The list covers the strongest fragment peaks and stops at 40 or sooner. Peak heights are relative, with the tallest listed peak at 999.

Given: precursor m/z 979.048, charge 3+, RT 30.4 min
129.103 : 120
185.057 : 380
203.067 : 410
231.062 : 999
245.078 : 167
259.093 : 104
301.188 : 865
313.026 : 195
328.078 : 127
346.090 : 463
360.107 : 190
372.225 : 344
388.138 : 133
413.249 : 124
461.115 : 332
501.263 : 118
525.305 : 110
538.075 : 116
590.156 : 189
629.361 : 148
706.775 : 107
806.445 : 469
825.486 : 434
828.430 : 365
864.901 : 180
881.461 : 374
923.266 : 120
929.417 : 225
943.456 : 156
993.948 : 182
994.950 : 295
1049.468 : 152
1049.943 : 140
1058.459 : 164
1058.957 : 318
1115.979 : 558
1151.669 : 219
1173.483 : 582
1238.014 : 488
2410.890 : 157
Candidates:
1) DDDDEDDEEEEEEEEEEPVKEAPGK (0.99)
Molecular formula: C116H171N27O62
Monoisotopic mass: 2934.1058 Da
Backbone bonds with an ion: 14 of 24
Taxon: Homo sapiens
Fragment matches:
129.103	y1-H2O
203.067	a2
231.062	b2
245.078	int(DE)
259.093	int(EE)
301.188	y3
328.078	b3-H2O
346.090	b3
360.107	int(DDE)
372.225	y4
388.138	int(EEE)
413.249	y8++
461.115	b4
501.263	y5
525.305	int(PVKEA)
590.156	b5
629.361	y6
825.486	y8
864.901	y15++
929.417	y16++
993.948	y17++
1049.468	y18-H2O++
1049.943	y18-NH3++
1058.459	y18++
1058.957	y18++ 13C
1115.979	y19++
1173.483	y20++
1238.014	y21++

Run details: Species: Homo sapiens. The experiment used HCD for fragmentation.